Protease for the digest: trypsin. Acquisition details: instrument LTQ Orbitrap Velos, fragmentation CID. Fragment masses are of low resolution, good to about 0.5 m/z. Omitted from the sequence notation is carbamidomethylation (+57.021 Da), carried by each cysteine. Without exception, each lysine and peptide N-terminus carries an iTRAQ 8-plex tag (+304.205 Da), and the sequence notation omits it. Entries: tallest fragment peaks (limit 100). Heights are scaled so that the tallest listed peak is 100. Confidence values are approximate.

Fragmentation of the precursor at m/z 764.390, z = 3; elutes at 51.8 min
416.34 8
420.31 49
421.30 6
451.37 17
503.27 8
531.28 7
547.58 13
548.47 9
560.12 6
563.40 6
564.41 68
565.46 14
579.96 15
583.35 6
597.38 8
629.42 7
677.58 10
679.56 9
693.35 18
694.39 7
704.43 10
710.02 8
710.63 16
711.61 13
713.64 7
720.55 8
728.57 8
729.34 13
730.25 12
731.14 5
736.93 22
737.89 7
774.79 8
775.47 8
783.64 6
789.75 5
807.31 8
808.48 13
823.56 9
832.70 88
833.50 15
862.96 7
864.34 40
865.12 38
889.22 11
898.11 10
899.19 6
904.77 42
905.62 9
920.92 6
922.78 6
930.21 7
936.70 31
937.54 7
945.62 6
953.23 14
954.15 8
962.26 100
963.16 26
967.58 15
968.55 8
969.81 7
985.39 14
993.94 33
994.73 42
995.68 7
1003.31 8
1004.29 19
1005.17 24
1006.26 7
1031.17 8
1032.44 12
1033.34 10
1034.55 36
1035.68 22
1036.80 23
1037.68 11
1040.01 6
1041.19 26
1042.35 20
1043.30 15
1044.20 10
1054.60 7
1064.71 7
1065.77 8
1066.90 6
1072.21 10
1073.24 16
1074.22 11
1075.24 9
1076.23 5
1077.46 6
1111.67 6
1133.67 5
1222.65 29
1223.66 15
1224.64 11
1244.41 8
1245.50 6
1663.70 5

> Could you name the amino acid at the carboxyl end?
That is lysine (K).

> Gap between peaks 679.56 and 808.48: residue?
Gap: 128.92 | Match: glutamate (E) | Residue mass: 129.04

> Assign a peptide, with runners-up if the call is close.
1) DM[Oxidation]FCAGRVPEEDLK (near certain)

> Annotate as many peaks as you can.
b1 420.31, b1 isotope 421.30, y1 451.37, y2 564.41, y2 isotope 565.46, b7^2 579.96, b8^2 629.42, y3 679.56, y11^2 789.75, y4 808.48, y12^2 862.96, b12^2 864.34, b13^2 920.92, y13^2 936.70, b5 945.62, y6 1034.55, y6 isotope 1035.68, y7 1133.67

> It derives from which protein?
T-complex protein 1 subunit eta (Cct7, A0A8I6AR12, Rattus norvegicus), residues 307 to 320 (shared; other genes: 1).

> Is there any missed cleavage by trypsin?
The missed-cleavage count is 1, with no cut after R7.